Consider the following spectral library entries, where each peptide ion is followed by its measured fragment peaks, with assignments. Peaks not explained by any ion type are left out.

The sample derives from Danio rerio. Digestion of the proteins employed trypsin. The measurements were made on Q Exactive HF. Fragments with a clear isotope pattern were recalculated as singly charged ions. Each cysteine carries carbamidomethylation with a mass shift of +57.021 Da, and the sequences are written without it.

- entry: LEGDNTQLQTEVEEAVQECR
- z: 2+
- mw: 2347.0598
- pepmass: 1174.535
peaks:
175.119(9%) [y1]
215.138(3%) [a2]
242.150(3%) [internal-QL]
243.133(5%) [b2]
335.150(19%) [y2]
344.159(3%) [internal-NTQ]
388.146(5%) [internal-GDNT]
464.194(18%) [y3]
529.227(6%) [b5]
574.240(4%) [y4-H2O]
592.252(55%) [y4]
612.266(9%) [b6-H2O]
613.249(6%) [b6-NH3]
630.273(10%) [b6]
691.320(27%) [y5]
740.314(27%) [b7-H2O]
758.334(12%) [b7]
762.357(34%) [y6]
853.409(7%) [b8-H2O]
854.390(18%) [b8-NH3]
871.423(11%) [b8]
891.398(31%) [y7]
981.466(3%) [b9-H2O]
982.447(7%) [b9-NH3]
999.476(6%) [b9]
1002.435(4%) [y8-H2O]
1020.440(57%) [y8]
1083.506(4%) [b10-NH3]
1100.512(4%) [b10]
1119.511(43%) [y9]
1165.537(8%) [p-H2O++]
1229.559(10%) [b11]
1248.550(44%) [y10]
1311.614(4%) [b12-NH3]
1332.583(4%) [y11-NH3]
1349.603(100%) [y11]
1459.654(11%) [y12-H2O]
1460.637(38%) [y12-NH3]
1477.661(97%) [y12]
1572.731(4%) [y13-H2O]
1590.744(94%) [y13]
1701.768(12%) [y14-NH3]
1718.797(15%) [y14]
1819.839(14%) [y15]
Match probability: 0.99

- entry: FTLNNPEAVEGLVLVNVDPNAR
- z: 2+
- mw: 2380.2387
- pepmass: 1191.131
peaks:
175.119(4%) [y1]
201.123(3%) [internal-VE-CO]
227.103(5%) [internal-PE]
228.135(5%) [internal-LN]
229.119(3%) [internal-VE]
249.124(3%) [b2]
298.140(6%) [internal-PEA]
344.197(6%) [b3-H2O]
397.209(4%) [internal-PEAV]
457.252(100%) [y4]
476.250(2%) [b4]
555.249(5%) [y5-NH3]
572.284(15%) [y5]
573.272(12%) [b5-NH3]
590.296(8%) [b5]
671.340(6%) [y6]
785.392(48%) [y7]
799.365(10%) [b7-NH3]
870.401(7%) [b8-NH3]
884.461(25%) [y8]
969.468(6%) [b9-NH3]
986.500(3%) [b9]
997.551(30%) [y9]
1096.609(17%) [y10]
1209.682(6%) [y11]
1266.722(52%) [y12]
1377.745(6%) [y13-H2O]
1384.702(3%) [b13]
1395.757(77%) [y13]
1494.827(42%) [y14]
1565.847(19%) [y15]
1694.894(3%) [y16]
1791.965(36%) [y17]
1906.027(6%) [y18]
Match probability: 0.99

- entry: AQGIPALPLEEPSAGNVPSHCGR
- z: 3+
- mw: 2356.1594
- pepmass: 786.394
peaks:
169.098(19%) [internal-PA]
171.113(5%) [internal-GI]
175.120(8%) [y1]
183.077(9%) [b2-NH3]
183.149(5%) [internal-IP-CO]
200.104(32%) [b2]
211.145(4%) [internal-IP]
216.098(5%) [internal-SAG]
240.098(5%) [b3-NH3]
257.125(65%) [b3]
282.182(11%) [internal-IPA]
340.187(8%) [internal-PLE]
342.214(27%) [a4]
370.208(8%) [b4]
469.230(19%) [internal-PLEE]
619.785(6%) [y12++]
713.316(43%) [y6]
805.380(4%) [y15++]
983.448(9%) [y9]
1238.569(84%) [y12]
1367.611(14%) [y13]
1496.640(9%) [y14]
1706.794(100%) [y16]
1819.867(11%) [y17]
1987.960(80%) [y19]
Match probability: 0.99